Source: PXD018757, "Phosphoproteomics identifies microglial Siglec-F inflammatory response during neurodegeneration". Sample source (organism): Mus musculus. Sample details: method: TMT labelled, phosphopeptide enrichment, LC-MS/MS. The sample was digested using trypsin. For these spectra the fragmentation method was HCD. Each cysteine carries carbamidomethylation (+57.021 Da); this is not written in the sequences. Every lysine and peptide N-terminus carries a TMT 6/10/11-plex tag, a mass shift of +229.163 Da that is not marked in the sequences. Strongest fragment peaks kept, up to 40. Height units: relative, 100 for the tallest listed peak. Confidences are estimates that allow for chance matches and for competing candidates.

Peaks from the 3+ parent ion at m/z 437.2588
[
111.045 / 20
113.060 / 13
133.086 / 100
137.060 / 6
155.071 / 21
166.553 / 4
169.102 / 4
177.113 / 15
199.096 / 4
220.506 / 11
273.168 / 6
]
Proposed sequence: NPNPLWALR
Confidence: 60%
Runners-up: something unlisted 40%
Observed mass: 1308.755 Da
Marked peaks: y4(2+) (273.17)